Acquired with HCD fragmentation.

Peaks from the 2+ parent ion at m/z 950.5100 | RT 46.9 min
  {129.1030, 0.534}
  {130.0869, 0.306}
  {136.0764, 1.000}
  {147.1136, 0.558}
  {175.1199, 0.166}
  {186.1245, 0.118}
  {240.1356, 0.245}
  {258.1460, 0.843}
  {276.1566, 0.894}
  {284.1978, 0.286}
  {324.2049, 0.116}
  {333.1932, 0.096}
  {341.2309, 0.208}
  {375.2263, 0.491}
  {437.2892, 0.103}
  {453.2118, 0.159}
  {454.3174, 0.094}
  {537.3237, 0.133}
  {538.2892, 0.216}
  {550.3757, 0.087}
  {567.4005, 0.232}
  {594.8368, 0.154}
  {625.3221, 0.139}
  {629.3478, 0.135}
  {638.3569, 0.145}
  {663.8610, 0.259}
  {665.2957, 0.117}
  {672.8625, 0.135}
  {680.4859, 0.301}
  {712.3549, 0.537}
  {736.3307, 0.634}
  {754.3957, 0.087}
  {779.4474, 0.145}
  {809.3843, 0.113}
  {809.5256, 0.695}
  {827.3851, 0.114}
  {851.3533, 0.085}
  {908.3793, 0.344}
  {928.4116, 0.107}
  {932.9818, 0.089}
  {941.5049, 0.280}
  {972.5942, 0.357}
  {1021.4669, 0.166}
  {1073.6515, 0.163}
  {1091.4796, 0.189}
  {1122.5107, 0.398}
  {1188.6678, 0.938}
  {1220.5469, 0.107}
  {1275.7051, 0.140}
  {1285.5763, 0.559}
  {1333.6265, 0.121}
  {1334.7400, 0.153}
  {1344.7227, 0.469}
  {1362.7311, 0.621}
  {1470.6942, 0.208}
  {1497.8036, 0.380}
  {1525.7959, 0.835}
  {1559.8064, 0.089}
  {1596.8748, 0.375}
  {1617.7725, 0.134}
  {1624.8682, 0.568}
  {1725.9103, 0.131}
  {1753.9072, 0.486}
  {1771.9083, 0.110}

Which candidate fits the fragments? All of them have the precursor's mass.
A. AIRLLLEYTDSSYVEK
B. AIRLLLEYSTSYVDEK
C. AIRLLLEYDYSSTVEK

Select A (AIRLLLEYTDSSYVEK).

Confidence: 0.99
Peak labels:
ion	m/z
y(1)-H2O+	129.1030
y(1)-NH3+	130.0869
immonium Y	136.0764
y(1)+	147.1136
y(2)-H2O+	258.1460
y(2)+	276.1566
b(3)-NH3+	324.2049
b(3)+	341.2309
y(3)+	375.2263
b(4)-NH3+	437.2892
b(4)+	454.3174
b(9)++	537.3237
y(4)+	538.2892
b(5)-NH3+	550.3757
b(5)+	567.4005
b(10)++	594.8368
y(5)+	625.3221
b(11)-H2O++	629.3478
b(11)++	638.3569
b(12)-H2O++	672.8625
b(6)+	680.4859
y(6)+	712.3549
b(13)-H2O++	754.3957
b(7)+	809.5256
y(7)+	827.3851
p-H2O++	941.5049
b(8)+	972.5942
b(9)+	1073.6515
b(10)+	1188.6678
y(10)+	1220.5469
b(11)+	1275.7051
y(11)+	1333.6265
a(12)+	1334.7400
b(12)-H2O+	1344.7227
b(12)+	1362.7311
a(13)+	1497.8036
b(13)+	1525.7959
y(13)+	1559.8064
a(14)+	1596.8748
b(14)+	1624.8682
a(15)+	1725.9103
b(15)+	1753.9072